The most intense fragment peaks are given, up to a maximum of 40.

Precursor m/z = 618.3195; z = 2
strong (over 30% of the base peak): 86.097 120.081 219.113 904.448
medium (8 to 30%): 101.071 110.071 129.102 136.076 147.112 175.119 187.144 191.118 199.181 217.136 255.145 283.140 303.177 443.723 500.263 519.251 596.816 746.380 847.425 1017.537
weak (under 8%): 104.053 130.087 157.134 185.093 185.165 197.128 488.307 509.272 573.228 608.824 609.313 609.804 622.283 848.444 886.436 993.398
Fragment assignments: 175.119 -> y1 +R; 303.177 -> y2 +Q; 519.251 -> y4 +SE; 746.380 -> y6 +QV; 847.425 -> y7 +T; 904.448 -> y8 +G; 1017.537 -> y9 +I; 509.272 -> y9(2+); 219.113 -> b2 +FA; 886.436 -> y8-H2O; 443.723 -> y8-H2O(2+); 500.263 -> y9-H2O(2+); 191.118 -> a2; 609.313 -> prec-H2O(2+); 609.804 -> prec-NH3(2+); 86.097 -> immonium L/I; 101.071 -> immonium Q; 120.081 -> immonium F
Candidate: FAIGTQVSEQR
Certainty: 90%
PTMs: none | Calculated mass: 1234.6306 Da | Source protein: DNA replication licensing factor MCM5 (NEMVEDRAFT_v1g238608, A7RIT1) | Position in protein: 679-689 | Taxon: Nematostella vectensis | Neutral mass: 1234.624 Da | Order not fixed by the main ion series: F1-A2, Q6-V7, S8-E9

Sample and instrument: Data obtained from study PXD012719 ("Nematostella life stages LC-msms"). Sample origin: Nematostella vectensis. Protease used: trypsin. These are HCD spectra acquired on Q Exactive.